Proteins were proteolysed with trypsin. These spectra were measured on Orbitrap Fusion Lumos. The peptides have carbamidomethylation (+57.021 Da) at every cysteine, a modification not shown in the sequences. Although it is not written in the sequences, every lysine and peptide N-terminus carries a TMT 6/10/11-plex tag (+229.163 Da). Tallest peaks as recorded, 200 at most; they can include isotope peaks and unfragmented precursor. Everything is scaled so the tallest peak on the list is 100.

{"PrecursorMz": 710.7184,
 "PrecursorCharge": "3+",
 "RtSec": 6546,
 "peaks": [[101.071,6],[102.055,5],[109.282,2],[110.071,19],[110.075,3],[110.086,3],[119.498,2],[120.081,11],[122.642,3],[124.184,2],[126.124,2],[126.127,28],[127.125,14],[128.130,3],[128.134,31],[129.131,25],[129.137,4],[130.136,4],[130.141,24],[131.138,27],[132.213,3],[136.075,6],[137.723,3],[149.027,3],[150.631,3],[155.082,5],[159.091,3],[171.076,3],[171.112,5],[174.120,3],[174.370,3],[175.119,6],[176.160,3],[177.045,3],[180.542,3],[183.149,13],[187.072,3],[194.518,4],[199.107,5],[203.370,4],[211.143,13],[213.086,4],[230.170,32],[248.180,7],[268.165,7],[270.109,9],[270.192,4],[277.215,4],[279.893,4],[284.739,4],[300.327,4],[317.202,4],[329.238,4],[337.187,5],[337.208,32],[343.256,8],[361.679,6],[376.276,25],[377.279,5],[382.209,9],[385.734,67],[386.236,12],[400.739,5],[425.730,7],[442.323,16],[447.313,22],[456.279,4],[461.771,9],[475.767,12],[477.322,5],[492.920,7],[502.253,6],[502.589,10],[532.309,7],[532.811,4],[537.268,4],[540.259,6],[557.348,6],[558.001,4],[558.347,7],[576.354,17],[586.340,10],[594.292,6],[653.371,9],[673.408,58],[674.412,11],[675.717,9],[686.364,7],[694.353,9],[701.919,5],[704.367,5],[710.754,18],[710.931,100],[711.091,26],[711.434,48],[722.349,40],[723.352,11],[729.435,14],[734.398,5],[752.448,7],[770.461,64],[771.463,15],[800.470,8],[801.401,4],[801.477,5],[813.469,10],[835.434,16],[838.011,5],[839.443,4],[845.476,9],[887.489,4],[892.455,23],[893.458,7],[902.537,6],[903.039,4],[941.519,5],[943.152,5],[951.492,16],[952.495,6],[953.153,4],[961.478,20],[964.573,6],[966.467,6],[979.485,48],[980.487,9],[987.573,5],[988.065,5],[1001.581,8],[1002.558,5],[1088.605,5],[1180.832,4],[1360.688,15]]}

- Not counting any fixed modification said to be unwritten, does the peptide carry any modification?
  No modification to report.

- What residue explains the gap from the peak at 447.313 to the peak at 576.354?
  They sit 129.041 apart, and that matches glutamate (E) (residue mass 129.043).

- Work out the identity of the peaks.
  385.734 [y5^2], 770.461 [y5], 673.408 [y4], 979.485 [b7], 722.349 [b4], 337.208 [y4^2], 230.170 [whole tag], 128.134 [tag reporter], 126.127 [tag reporter], 131.138 [tag reporter], 376.276 [y1], 129.131 [tag reporter], 130.141 [tag reporter], 892.455 [b6], 447.313 [y2], 961.478 [b7-H2O], 576.354 [y3], 951.492 [a7], 835.434 [b5], 1360.688 [b11], 771.463 [y5+i], 127.125 [tag reporter], 211.143 [int. PL], 183.149 [int. PL-CO], 386.236 [y5^2+i], 674.412 [y4+i], 723.352 [b4+i], 120.081 [immonium F], 382.209 [int. PLGN], 980.487 [b7+i], 694.353 [a4], 558.347 [y3-H2O], 893.458 [b6+i], 752.448 [y5-H2O], 268.165 [int. PLG], 594.292 [b3], 101.071 [immonium Q], 952.495 [a7+i], 171.112 [int. LG], 377.279 [y1+i], 941.519 [y7], 102.055 [immonium E], 129.137 [tag reporter], 537.268 [b2], 130.136 [tag reporter], 128.130 [tag reporter], 126.124 [tag reporter]

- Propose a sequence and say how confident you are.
  FCGQLGSPLGNPPEAK
Assignment confidence: almost certain, 99%

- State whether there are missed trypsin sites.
  None.

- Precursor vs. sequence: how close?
  Since the calculated m/z is 710.7188, the error works out to -0.5 ppm.

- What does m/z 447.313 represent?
  The ion y2 accounts for m/z 447.313: the last 2 residues (AK), charge 1+.